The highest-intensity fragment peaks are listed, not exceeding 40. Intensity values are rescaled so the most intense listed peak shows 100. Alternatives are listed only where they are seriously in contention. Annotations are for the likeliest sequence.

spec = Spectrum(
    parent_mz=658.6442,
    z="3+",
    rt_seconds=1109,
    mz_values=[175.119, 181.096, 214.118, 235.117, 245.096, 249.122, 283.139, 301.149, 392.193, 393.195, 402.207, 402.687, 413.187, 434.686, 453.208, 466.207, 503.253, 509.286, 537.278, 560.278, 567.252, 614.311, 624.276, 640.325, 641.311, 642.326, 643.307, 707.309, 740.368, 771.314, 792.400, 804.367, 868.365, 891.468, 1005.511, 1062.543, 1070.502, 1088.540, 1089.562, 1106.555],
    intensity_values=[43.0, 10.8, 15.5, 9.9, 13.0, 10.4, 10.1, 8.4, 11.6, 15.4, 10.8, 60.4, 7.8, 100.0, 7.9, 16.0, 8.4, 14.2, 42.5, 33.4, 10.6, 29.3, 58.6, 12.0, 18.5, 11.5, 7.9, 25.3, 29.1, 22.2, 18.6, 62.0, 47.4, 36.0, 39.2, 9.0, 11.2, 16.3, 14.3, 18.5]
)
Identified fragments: 175.119 -> y1; 466.207 -> y4; 567.252 -> y5; 624.276 -> y6; 771.314 -> y7; 868.365 -> y8; 434.686 -> y8²⁺; 214.118 -> b2; 301.149 -> b3; 537.278 -> b5; 792.400 -> b8; 891.468 -> b9; 1005.511 -> b10; 1106.555 -> b11; 402.207 -> y4-CH4SO; 503.253 -> y5-CH4SO; 560.278 -> y6-CH4SO; 707.309 -> y7-CH4SO; 804.367 -> y8-CH4SO; 402.687 -> y8-CH4SO²⁺; 283.139 -> b3-H2O; 1088.540 -> b11-H2O; 509.286 -> a5; 235.117 -> int HP; 245.096 -> int PM(ox)
Peptide: VNSVHPTGVNTPM(ox)GTGSM(ox)R (confidence 99%)
PTMs: oxidation on M13 and oxidation on M18
Formula: C79H132N26O29S2
Calculated monoisotopic mass: 1972.9095 Da
Backbone bonds with an ion: 12 of 18
Protein: Carveol dehydrogenase ((+)-trans-carveol dehydrogenase) (CDH), NAD(P)-binding domain (FRAAL3338, Q0RKH6)
Residues: 182-200

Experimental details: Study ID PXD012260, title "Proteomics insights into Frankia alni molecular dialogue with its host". Material from Frankia alni ACN14a was analysed. Conditions of this sample: strain: ACN14a. Proteins were cut into peptides with trypsin. Acquisition was done on Q Exactive.